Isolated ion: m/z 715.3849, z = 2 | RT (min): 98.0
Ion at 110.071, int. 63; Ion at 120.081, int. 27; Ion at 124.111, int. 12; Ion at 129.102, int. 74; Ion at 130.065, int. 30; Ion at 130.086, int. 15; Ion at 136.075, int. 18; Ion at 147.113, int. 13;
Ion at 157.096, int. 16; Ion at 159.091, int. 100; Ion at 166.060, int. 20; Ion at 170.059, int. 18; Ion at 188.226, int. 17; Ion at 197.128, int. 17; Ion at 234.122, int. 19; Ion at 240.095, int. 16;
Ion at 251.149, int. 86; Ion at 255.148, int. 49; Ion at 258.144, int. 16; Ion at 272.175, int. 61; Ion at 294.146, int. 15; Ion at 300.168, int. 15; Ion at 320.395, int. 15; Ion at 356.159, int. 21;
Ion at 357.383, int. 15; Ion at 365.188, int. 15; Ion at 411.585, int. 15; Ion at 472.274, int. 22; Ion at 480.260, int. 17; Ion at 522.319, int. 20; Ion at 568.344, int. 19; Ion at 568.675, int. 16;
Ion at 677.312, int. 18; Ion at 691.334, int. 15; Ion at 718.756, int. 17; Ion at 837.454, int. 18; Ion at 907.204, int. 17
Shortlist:
  LHNLDPFIFWK, 0.98
Molecular formula: C72H100N16O15 | Calculated monoisotopic mass: 1428.7554 Da | Share of listed intensity explained: 44% | Bond coverage: 5 of 10 | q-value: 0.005 | Source protein: Large ribosomal subunit protein mL57 (MRPL15, P36523) | Residues: 165-175 | Species: Saccharomyces cerevisiae | Order taken from the database: L1-H2, L4-D5, P6-I8, F9-W10
Fragment ions: 110.07 -> imm. H | 120.08 -> imm. F | 129.10 -> y1-H2O+ | 130.09 -> y1-NH3+ | 147.11 -> y1+ | 159.09 -> imm. W | 251.15 -> b2+ | 365.19 -> b3+ | 480.26 -> y3+ | 837.45 -> y6+

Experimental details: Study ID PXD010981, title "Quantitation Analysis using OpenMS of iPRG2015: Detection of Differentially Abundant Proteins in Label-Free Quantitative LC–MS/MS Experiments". Sample from Saccharomyces cerevisiae. Benchmark study testing how statistical analysis affects the detection of differentially abundant proteins in label-free LC-MS/MS. Four samples with a constant yeast tryptic digest background were spiked with six proteins at different known amounts, and each sample was analysed in three acquisitions. This project holds the OpenMS analysis exported to mzTab. The sample: strain: S288c (ATCC 204508); material: tryptic digest of whole cells with spiked-in protein digests; spike-in mixture: sample 1. The digest was prepared with trypsin. Tandem mass spectra were obtained on Q Exactive by means of HCD fragmentation.